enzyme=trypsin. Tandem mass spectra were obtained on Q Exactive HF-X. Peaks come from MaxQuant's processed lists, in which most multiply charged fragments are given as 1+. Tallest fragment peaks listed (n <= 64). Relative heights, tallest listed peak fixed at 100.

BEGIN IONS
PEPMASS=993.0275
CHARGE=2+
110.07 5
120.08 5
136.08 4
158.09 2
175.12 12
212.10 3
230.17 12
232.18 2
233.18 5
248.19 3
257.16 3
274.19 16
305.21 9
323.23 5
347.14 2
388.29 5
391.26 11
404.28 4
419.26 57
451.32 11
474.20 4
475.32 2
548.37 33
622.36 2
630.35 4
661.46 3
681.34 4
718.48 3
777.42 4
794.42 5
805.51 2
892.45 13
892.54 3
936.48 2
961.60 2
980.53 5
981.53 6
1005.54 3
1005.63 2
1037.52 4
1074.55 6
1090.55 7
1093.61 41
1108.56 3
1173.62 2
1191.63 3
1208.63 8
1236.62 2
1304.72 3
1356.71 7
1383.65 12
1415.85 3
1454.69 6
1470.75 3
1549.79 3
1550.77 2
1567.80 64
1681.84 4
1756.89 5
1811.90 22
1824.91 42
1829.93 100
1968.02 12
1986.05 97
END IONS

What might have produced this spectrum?
[TMTpro]-NPNFDISVLFMEVR (99%)

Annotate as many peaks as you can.
mz,ion
120.08,Imm-F
158.09,y1-17
175.12,y1
257.16,y2-17
274.19,y2
305.21,cleaved tag
391.26,a1
419.26,b1
474.20,internal-PNFD
630.35,b3
681.34,y5
777.42,b4
794.42,y6
892.45,b5
980.53,y8
1005.54,b6
1074.55,b7-18
1093.61,y9
1173.62,b8-18
1191.63,b8
1208.63,y10
1304.72,b9